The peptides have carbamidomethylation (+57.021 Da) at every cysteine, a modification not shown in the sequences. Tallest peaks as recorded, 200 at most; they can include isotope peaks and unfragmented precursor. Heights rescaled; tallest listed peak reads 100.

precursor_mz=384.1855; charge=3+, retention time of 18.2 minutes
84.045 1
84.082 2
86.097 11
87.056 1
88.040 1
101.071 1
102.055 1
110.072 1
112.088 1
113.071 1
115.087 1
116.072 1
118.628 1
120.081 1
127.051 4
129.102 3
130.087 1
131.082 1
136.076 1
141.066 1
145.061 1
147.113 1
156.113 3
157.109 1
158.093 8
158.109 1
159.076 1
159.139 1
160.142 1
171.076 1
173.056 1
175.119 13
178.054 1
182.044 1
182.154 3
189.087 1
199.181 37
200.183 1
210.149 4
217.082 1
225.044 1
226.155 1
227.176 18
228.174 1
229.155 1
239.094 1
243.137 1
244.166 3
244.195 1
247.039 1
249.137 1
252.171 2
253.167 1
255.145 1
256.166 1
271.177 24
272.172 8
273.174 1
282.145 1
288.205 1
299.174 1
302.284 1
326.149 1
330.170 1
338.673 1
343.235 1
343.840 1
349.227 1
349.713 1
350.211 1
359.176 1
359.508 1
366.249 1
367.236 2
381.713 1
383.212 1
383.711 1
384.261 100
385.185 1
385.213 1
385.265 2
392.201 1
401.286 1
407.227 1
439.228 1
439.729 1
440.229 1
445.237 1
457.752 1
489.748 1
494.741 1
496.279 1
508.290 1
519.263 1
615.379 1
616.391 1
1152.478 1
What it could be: {"GDTDM[+15.9949]GSKVPK": "90%"}
Modifications: oxidation on M5
Chemical formula: C46H79N13O19S
Theoretical neutral mass: 1149.5336 Da
Precursor error: +0.9 ppm
Share of listed intensity explained: 7%
Cleavages seen: 7 of 10
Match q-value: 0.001
From protein: Manganese stabilising protein (PsbO, D8LG03)
Protein positions: 302-312
Order not fixed by the main ion series: G1-D2, G6-K8
Ion assignments: imm. K-NH3 = 84.08, imm. D = 88.04, y1-H2O+ = 129.10, y1-NH3+ = 130.09, a2+ = 145.06, y1+ = 147.11, b2+ = 173.06, y2-H2O+ = 226.16, y2+ = 244.17, y3+ = 343.24, y7-CH4SO++ = 349.71, y7-CH4SO++ 13C = 350.21, y7++ = 381.71, y8-CH4SO++ = 407.23, y8++ = 439.23, y8++ 13C = 439.73, y8++ 13C2 = 440.23, y9-CH4SO++ = 457.75, y9++ = 489.75, y6+ = 615.38

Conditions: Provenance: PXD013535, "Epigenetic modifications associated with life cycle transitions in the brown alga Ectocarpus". Sample source (organism): Ectocarpus siliculosus. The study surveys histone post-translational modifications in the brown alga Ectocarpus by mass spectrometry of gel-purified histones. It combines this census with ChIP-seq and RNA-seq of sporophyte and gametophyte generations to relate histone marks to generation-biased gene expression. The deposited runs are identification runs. enzyme=trypsin. The peptide ions were fragmented by HCD; the mass spectrometer was Q Exactive HF-X.